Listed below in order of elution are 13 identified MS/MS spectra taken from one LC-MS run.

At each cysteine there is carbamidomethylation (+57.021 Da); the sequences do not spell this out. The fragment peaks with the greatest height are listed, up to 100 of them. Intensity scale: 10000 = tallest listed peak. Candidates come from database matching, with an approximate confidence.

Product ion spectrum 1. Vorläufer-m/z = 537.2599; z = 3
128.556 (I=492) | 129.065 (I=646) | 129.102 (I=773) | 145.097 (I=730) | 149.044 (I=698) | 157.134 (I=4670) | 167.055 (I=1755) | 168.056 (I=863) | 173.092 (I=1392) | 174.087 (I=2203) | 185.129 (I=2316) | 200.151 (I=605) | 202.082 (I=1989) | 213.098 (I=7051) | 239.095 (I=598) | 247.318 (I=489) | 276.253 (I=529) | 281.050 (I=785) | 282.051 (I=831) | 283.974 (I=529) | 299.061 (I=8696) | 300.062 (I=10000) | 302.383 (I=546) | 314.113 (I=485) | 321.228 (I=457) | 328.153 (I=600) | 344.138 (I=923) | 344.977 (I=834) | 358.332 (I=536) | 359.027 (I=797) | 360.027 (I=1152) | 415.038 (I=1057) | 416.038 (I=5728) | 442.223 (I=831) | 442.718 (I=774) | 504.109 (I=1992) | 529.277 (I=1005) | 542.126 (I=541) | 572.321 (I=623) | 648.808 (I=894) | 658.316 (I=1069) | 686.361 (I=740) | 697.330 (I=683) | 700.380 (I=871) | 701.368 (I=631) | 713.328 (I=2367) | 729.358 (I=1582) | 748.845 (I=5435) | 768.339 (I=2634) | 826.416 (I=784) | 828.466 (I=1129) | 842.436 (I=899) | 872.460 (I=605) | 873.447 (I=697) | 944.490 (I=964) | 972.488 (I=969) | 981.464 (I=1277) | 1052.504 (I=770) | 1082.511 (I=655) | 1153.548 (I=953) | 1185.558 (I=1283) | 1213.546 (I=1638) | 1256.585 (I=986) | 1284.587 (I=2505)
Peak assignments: y2 +HG = 213.10 | y3 +M = 344.14 | y7 = 768.34 | y12^2 = 648.81 | y13^2 +E = 713.33 | y14^2 +A = 748.85 | b2 +IA = 185.13 | b8 = 842.44 | a2 = 157.13 | int TEP = 328.15
Plausible peptides:
- IAEAARTEPPETMHG (fairly high)
Formula: C67H108N20O24S; Precursor error: +0.8 ppm

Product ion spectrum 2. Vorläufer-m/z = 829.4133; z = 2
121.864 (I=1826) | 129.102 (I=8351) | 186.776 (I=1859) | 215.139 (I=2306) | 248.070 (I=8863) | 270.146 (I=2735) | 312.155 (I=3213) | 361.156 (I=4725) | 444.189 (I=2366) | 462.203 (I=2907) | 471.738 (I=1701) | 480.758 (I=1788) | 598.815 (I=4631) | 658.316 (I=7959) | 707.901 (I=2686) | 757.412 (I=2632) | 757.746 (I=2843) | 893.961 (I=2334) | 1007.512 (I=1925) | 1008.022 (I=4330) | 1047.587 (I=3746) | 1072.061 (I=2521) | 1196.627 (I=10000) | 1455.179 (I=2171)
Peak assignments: y11 = 1196.63 | y11^2 = 598.82 | b2 +SC = 248.07 | b3 +L = 361.16 | b4 +T = 462.20 | b6 +PV = 658.32 | y1-H2O = 129.10 | b4-H2O = 444.19 | int LT = 215.14 | int PVD = 312.16
Plausible peptides:
- SCLTPVDVKPNDANK (fairly high)
Formula: C69H116N20O25S; Precursor error: -1.2 ppm

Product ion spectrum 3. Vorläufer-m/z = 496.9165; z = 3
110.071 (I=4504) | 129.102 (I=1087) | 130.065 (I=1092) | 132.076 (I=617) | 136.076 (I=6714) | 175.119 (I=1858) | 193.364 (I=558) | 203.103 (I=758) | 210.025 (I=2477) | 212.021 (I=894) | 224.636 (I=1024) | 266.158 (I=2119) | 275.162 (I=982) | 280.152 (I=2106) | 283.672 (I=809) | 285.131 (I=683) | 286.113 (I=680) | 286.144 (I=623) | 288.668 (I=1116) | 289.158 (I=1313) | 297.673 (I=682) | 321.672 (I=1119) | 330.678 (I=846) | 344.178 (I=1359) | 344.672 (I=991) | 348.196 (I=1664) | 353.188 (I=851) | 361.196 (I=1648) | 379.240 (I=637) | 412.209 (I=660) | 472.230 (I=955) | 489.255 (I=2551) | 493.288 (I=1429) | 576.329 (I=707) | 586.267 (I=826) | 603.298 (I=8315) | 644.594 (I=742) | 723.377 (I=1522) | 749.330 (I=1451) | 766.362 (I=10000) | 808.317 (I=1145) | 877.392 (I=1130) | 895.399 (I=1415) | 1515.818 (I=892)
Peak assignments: y1 +R = 175.12 | y2 +W = 361.20 | y3 +Q = 489.26 | y4 +N = 603.30 | y5 +Y = 766.36 | y6 +E = 895.40 | b2 +HK = 266.16 | b3 +L = 379.24 | b4 +N = 493.29 | b5^2 +T = 297.67 | b6 +E = 723.38 | y3-NH3 = 472.23 | y4-NH3 = 586.27 | y5-NH3 = 749.33 | y6-H2O = 877.39 | b5-H2O = 576.33 | b5-H2O^2 = 288.67 | b5-NH3^2 = 289.16 | b6-H2O^2 = 353.19 | imm H = 110.07 | imm Y = 136.08
Plausible peptides:
- HKLNTEYNQWR (high)
Formula: C66H97N21O19; Precursor error: +0.5 ppm

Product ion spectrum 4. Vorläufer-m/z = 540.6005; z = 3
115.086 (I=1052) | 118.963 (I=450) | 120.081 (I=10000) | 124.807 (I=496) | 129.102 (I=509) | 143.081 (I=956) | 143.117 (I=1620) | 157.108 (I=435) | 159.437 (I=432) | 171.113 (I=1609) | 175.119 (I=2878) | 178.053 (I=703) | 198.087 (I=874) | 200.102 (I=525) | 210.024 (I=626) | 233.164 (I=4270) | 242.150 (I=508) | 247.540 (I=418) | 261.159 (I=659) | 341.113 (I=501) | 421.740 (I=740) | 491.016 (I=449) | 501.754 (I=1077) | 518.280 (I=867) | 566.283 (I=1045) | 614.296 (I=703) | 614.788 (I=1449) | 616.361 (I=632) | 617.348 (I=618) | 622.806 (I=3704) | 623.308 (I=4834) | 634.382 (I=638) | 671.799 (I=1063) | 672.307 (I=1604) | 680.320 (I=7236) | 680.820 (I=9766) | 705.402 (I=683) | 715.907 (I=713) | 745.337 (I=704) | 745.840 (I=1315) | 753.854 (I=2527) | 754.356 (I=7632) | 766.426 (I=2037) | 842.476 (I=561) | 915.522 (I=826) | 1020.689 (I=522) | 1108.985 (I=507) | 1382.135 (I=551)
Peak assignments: y1 +R = 175.12 | y5 = 634.38 | y7 +HA = 842.48 | y7^2 = 421.74 | y8^2 +C = 501.75 | y10^2 +NQ = 622.81 | y11^2 +D = 680.32 | y12^2 +F = 753.85 | b2 +LF = 261.16 | y1-H2O = 157.11 | y4-NH3 = 518.28 | y5-NH3 = 617.35 | y10-NH3^2 = 614.30 | y11-NH3^2 = 671.80 | y12-NH3^2 = 745.34 | a2 = 233.16 | int AV-CO = 143.12 | int AV = 171.11 | imm F = 120.08 | y10^2 iso1 = 623.31 | y11-NH3^2 iso1 = 672.31 | y11^2 iso1 = 680.82
Plausible peptides:
- LFDNQCHAVFGRR (high)
Formula: C70H106N24O19S; Precursor error: +0.6 ppm

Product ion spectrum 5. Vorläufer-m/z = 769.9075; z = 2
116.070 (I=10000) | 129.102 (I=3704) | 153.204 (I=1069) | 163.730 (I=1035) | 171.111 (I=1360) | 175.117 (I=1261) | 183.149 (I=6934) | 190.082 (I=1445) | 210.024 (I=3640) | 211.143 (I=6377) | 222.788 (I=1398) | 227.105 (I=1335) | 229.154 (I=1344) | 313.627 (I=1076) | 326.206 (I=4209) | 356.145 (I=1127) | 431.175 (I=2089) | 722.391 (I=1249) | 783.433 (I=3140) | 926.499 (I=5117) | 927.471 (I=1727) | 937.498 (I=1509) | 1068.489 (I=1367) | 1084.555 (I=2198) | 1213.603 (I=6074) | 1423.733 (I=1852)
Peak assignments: y1 +P = 116.07 | y2 +L = 229.15 | y3 +P = 326.21 | b8 = 783.43 | b11 +TAE = 1084.56 | b12 +E = 1213.60 | b14 +PL = 1423.73 | y2-H2O = 211.14 | b10-H2O = 937.50 | int AV = 171.11 | int EEP = 356.15 | int TAEE = 431.18
Plausible peptides:
- EKANAVAVTAEEPLP (fairly high)
Formula: C67H111N17O24; Precursor error: +1.1 ppm

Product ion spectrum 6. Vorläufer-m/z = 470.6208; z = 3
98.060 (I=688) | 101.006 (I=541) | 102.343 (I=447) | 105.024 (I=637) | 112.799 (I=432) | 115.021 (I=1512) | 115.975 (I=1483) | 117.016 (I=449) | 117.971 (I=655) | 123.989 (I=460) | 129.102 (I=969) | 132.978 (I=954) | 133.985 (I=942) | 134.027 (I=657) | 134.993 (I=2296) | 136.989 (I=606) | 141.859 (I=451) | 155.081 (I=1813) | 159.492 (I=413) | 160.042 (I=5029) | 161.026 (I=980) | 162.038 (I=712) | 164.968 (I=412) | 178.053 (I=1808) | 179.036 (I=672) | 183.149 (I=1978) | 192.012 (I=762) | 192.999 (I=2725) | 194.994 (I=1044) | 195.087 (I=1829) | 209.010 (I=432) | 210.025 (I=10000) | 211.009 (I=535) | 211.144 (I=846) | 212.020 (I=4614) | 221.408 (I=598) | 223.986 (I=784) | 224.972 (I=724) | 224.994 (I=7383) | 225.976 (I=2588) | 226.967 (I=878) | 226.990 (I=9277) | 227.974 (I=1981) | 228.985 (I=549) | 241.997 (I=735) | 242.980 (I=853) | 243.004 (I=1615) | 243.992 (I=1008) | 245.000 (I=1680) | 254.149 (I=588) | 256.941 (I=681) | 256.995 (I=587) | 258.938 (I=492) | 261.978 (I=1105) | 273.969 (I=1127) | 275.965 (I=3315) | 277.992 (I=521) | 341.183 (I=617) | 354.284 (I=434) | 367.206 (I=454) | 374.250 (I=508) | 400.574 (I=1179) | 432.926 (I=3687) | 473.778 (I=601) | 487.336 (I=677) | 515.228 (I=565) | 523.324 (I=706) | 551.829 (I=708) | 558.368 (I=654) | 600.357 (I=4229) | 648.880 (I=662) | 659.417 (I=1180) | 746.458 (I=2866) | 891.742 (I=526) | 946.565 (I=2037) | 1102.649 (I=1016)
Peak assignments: y3 +KAR = 374.25 | y4 +L = 487.34 | y5 +A = 558.37 | y6 +T = 659.42 | y7 +S = 746.46 | y9 +SL = 946.57 | y10^2 +V = 523.32 | y11 +G = 1102.65 | y11^2 = 551.83 | y12^2 +P = 600.36 | y12^3 = 400.57 | y13^2 +P = 648.88 | y13^3 = 432.93 | b2 +LP = 211.14 | a2 = 183.15
Plausible peptides:
- LPPGVSLSTALKAR (high)
Formula: C63H112N18O18; Precursor error: +0.3 ppm

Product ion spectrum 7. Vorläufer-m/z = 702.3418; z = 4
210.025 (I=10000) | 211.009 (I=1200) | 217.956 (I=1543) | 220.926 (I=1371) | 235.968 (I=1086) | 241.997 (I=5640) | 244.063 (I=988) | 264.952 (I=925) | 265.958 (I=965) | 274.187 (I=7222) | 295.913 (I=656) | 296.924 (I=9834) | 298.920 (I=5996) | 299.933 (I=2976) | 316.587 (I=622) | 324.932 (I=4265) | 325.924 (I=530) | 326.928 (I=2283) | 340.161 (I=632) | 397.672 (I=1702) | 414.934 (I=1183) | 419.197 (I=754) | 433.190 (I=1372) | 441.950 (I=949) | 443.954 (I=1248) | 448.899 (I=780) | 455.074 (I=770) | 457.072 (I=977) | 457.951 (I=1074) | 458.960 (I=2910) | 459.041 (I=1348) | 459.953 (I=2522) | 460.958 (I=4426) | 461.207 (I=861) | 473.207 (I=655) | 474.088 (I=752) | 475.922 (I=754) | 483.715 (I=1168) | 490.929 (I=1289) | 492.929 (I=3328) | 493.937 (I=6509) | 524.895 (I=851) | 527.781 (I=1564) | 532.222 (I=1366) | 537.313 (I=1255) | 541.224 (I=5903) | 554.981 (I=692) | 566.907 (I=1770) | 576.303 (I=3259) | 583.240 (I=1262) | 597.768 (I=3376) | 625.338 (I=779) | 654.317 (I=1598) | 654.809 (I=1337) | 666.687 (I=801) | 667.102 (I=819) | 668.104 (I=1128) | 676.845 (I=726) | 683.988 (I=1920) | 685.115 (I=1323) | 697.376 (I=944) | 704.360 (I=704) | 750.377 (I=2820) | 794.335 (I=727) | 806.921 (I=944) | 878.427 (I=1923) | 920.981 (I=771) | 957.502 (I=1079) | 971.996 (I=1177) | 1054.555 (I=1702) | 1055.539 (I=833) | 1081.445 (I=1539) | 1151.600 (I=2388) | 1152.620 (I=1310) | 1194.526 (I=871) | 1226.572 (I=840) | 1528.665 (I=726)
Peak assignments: y2 +VR = 274.19 | y8 = 957.50 | y9 +P = 1054.56 | y9^2 = 527.78 | y10 +P = 1151.60 | y10^2 = 576.30 | y12^2 +SN = 676.85 | y13^2 +F = 750.38 | y14^2 +L = 806.92 | y16^2 +DL = 920.98 | b4 = 583.24 | b6 +PN = 794.34 | b6^2 = 397.67 | b7^2 +A = 433.19 | b8^2 +T = 483.72 | b9 +D = 1081.45 | b9^2 = 541.22 | b10 +L = 1194.53 | b10^2 = 597.77 | b11^2 +L = 654.32 | y19-NH3^2 = 1055.54 | b9-H2O^2 = 532.22
Plausible peptides:
- CHREPNATDLLFSNPPPKDEVDVR (fairly high)
Formula: C120H188N36O40S; Precursor error: -4.4 ppm

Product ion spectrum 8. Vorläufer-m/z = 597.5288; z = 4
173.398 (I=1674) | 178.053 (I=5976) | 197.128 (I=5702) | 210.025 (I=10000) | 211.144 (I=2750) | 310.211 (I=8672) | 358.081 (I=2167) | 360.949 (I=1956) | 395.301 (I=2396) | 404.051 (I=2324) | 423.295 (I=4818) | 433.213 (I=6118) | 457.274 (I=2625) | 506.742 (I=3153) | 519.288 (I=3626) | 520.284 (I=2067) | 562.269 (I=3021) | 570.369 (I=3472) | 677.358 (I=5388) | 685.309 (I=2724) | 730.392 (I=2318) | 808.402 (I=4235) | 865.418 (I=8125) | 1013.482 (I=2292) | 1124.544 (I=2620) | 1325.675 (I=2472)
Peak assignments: y4 = 519.29 | y6 +GT = 677.36 | y7 +M = 808.40 | y8 +G = 865.42 | y8^2 = 433.21 | y9^2 +F = 506.74 | b2 +IP = 211.14 | b3 +V = 310.21 | b4 +I = 423.30 | b5 +F = 570.37 | b6 +C = 730.39 | y10-NH3^2 = 562.27 | a4 = 395.30 | int PV = 197.13
Plausible peptides:
- IPVIFCCENNQFGMGTSKER (high)
Formula: C101H159N29O32S3; Precursor error: -0.3 ppm

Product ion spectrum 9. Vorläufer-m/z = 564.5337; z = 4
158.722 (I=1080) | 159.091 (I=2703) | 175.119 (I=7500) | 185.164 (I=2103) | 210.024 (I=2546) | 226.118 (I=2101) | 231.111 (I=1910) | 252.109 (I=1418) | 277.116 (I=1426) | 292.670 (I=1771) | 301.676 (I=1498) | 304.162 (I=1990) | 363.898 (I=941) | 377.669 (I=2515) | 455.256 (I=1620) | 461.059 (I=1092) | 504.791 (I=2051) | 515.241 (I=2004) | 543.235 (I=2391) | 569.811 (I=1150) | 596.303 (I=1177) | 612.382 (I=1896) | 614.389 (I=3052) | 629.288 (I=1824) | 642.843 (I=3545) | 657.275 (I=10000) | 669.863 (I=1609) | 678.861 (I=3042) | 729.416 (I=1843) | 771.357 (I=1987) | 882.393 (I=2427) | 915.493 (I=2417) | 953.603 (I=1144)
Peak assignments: y1 +R = 175.12 | y4^2 +RRD = 301.68 | b4 = 543.24 | b5 +N = 657.28 | b6^2 +P = 377.67 | b7 +Q = 882.39 | y4-H2O^2 = 292.67 | y7-H2O^2 = 455.26 | y8-H2O^2 = 504.79 | y9-NH3^2 = 569.81 | y10-H2O^2 = 642.84 | y11-NH3^2 = 678.86 | a2 = 231.11 | a4 = 515.24 | int PQ = 226.12 | int HN = 252.11 | int FE = 277.12
Plausible peptides:
- (-17.03)-QFFHNPQAFEVIPDRRDR (fairly high)
Formula: C102H147N31O28; Precursor error: +1.1 ppm

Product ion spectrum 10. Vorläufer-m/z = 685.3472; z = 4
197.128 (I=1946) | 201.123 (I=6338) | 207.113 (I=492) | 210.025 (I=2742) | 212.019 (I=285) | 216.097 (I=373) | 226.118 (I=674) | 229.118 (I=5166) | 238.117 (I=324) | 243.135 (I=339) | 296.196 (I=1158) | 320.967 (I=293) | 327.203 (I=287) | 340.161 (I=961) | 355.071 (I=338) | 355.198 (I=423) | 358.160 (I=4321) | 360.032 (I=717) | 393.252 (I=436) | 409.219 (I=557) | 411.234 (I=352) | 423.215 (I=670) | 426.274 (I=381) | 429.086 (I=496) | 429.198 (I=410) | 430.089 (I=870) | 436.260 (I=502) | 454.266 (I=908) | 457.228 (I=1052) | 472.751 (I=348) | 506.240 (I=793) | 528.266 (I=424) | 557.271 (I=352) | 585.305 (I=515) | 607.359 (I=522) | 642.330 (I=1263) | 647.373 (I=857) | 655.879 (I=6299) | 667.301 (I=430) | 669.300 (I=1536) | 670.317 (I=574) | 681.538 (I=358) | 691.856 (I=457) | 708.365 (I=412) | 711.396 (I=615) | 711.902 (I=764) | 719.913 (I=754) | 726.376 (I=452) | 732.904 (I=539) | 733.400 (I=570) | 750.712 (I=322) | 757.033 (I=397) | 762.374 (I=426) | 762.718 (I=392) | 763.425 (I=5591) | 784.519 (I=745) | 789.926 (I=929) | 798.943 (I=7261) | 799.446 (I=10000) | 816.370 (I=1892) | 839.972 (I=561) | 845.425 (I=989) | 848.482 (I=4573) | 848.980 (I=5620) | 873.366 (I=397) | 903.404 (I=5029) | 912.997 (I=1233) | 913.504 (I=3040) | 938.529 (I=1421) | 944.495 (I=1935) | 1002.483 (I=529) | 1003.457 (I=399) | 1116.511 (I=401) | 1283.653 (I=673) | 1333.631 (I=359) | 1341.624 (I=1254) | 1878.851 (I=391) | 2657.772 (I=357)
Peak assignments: y4 = 506.24 | y5 +Y = 669.30 | y6 +F = 816.37 | y7 +S = 903.40 | y8 +V = 1002.48 | y9 +N = 1116.51 | y11 +PQ = 1341.62 | y20^3 = 762.37 | b4 = 355.20 | b5 +V = 454.27 | b3-H2O = 238.12 | b5-H2O = 436.26 | a4 = 327.20 | a5 = 426.27
Plausible peptides:
- GTPVVPPLQSNAHVPQNVSFYEMAR (fairly high)
Formula: C122H188N34O36S; Precursor error: -1.8 ppm
Apparently also in the isolation window: DLEVASQPQVSDVLAVARR/3 at m/z 685.04, with b2 = 229.12 | b3 = 358.16 | b4 = 457.23 | b5 = 528.27 | y7 = 784.52

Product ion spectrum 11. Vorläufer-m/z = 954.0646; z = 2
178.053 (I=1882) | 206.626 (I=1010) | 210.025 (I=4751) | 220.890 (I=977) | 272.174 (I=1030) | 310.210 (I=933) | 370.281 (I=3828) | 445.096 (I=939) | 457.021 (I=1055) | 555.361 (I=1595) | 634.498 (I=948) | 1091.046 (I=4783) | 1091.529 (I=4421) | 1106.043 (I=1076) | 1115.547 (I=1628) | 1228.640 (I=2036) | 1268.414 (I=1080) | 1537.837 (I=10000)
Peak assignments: y2 +PR = 272.17 | y5 +LGI = 555.36 | y10 = 1115.55 | y11 +L = 1228.64 | y14 +PLV = 1537.84 | b3 +KKI = 370.28 | int PLV = 310.21
Plausible peptides:
- KKIPLVLAQMDDLGIPR (fairly high)
Formula: C86H151N23O23S; Precursor error: +3.8 ppm

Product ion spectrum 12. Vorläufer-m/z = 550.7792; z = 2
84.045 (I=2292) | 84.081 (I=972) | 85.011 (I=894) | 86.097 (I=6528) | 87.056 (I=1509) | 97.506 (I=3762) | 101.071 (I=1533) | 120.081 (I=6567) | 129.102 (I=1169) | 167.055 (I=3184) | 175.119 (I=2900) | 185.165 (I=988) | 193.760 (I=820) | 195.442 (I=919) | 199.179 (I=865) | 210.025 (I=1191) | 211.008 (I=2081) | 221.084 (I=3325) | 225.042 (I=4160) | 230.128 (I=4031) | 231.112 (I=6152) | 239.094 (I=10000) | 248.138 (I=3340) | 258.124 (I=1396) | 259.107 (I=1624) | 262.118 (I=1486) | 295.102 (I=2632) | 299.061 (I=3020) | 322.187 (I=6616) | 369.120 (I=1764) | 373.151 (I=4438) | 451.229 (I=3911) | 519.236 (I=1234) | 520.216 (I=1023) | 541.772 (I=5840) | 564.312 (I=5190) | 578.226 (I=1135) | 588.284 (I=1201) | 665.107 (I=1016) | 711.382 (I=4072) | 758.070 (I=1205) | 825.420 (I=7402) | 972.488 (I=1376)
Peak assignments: y1 +R = 175.12 | y2 +F = 322.19 | y3 +E = 451.23 | y4 +I = 564.31 | y5 +F = 711.38 | y6 +N = 825.42 | y7 +F = 972.49 | b2-H2O = 258.12 | b2-NH3 = 259.11 | b3-NH3 = 373.15 | b4-H2O = 519.24 | b4-NH3 = 520.22 | a1 = 101.07 | a2 = 248.14 | prec-H2O^2 = 541.77 | int FN = 262.12 | imm E-H2O = 84.05 | imm L/I = 86.10 | imm N = 87.06 | imm F = 120.08
Plausible peptides:
- QFNFIEFR (high)
Formula: C53H73N13O13; Precursor error: -1.1 ppm

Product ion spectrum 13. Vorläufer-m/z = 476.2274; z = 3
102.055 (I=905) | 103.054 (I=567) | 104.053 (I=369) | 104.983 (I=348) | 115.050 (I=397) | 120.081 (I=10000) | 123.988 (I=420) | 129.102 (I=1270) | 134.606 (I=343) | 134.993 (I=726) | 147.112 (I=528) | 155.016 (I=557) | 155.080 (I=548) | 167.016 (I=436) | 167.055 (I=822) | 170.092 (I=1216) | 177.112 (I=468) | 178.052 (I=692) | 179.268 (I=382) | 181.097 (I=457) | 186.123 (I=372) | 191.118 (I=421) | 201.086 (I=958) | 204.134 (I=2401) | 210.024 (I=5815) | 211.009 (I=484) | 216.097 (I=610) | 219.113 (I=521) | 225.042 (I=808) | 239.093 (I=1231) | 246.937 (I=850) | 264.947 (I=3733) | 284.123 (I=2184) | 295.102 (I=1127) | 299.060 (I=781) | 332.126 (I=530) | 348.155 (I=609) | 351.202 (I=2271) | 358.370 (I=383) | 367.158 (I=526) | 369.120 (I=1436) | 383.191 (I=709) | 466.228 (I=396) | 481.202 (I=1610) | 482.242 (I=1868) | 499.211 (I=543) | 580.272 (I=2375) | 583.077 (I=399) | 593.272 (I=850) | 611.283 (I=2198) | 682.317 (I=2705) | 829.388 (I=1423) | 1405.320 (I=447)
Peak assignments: y1 +K = 147.11 | y2 +G = 204.13 | y3 +F = 351.20 | y4 +M = 482.24 | y5 +E = 611.28 | y6 +A = 682.32 | y7 +F = 829.39 | b2 +GG = 115.05 | b3 +T = 216.10 | b6 +PGE = 499.21 | y1-H2O = 129.10 | y2-H2O = 186.12 | y5-H2O = 593.27 | b6-H2O = 481.20 | b7-H2O = 580.27 | int PG = 155.08 | int FA-CO = 191.12 | int AE = 201.09 | int FA = 219.11 | int PGE = 284.12 | int AEM = 332.13 | int FAE = 348.16 | int PGEV = 383.19 | imm E = 102.06 | imm M = 104.05 | imm F = 120.08
Plausible peptides:
- GGTPGEVFAEMFGK (high)
Formula: C64H95N15O20S; Precursor error: +0.4 ppm

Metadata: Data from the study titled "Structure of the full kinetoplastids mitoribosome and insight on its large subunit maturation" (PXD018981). Organisms in this study: Leishmania tarentolae and Trypanosoma cruzi cruzi. Protease: trypsin. The data come from Q Exactive.